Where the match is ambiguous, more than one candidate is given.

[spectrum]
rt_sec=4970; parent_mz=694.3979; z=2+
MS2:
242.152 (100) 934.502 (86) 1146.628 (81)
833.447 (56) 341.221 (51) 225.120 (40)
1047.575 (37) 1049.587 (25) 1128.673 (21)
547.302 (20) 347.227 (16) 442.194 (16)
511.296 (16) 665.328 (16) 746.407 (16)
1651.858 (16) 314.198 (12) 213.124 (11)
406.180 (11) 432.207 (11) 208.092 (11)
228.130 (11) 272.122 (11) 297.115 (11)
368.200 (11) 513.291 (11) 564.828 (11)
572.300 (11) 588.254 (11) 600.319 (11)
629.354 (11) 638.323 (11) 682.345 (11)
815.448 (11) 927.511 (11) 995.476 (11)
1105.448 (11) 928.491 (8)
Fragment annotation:
y3+ 347.227
y5+ 547.302
y7+ 746.407
y8+ 833.447
y9+ 934.502
y10+ 1047.575
y11+ 1146.628
b2+ 242.152
b3+ 341.221
y11-H2O++ 564.828
y12-NH3++ 629.354
b2-NH3+ 225.120
Shortlist: {"LQVLTSQAAELSK": "99%"}
Modifications: none
Elemental formula: C60H106N16O21
Calculated monoisotopic mass: 1386.7718 Da
Precursor error: +6.8 ppm
Matched intensity: 62%
Bond coverage: 7 of 12
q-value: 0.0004
Taxon: Xenopus laevis

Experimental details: The sample material stems from Xenopus laevis. Conditions of this sample: material: chromatin immunoprecipitate from sperm nuclei replicated in egg extract; extract: formaldehyde cross-linked chromatin immunoprecipitation, in-gel tryptic digest. The protease used was trypsin. The experiment used TripleTOF 4600 as its mass spectrometer.